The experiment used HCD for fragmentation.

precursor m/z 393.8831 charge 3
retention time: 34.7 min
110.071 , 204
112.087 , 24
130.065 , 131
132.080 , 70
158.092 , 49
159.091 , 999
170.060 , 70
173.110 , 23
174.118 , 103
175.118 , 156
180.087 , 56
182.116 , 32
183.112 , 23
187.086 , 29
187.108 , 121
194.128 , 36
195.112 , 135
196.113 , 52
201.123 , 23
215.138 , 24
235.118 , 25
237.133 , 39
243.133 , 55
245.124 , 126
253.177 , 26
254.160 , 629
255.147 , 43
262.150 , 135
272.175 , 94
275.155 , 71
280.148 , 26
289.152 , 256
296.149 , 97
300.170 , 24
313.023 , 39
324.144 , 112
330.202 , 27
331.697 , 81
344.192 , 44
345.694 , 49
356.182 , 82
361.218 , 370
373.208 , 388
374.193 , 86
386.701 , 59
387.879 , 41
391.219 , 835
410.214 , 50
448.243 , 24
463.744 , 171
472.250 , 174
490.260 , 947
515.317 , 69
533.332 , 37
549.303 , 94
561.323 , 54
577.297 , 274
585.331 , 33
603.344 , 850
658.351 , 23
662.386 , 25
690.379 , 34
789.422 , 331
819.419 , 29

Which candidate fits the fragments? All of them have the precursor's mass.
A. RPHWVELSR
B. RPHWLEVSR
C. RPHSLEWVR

B = RPHWLEVSR. Matched ions (b and y): 10 for A, 16 for B and 6 for C.

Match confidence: 99%
Peak labels: 175.118 is y1, 262.150 is y2, 361.218 is y3, 490.260 is y4, 603.344 is y5, 789.422 is y6, 463.744 is y7 2+, 254.160 is b2, 391.219 is b3, 196.113 is b3 2+, 577.297 is b4, 289.152 is b4 2+, 690.379 is b5, 345.694 is b5 2+, 819.419 is b6, 410.214 is b6 2+, 158.092 is y1-NH3, 245.124 is y2-NH3, 344.192 is y3-NH3, 472.250 is y4-H2O, 585.331 is y5-H2O, 386.701 is y6-NH3 2+, 237.133 is b2-NH3, 373.208 is b3-H2O, 374.193 is b3-NH3, 187.108 is b3-H2O 2+, 280.148 is b4-H2O 2+, 549.303 is a4, 662.386 is a5, 387.879 is prec-H2O 3+, 215.138 is int(LE-CO), 235.118 is int(PH), 243.133 is int(LE), 272.175 is int(WL-CO), 296.149 is int(HW-CO), 300.170 is int(WL), 324.144 is int(HW), 110.071 is imm(H), 112.087 is imm(R-NH3), 159.091 is imm(W)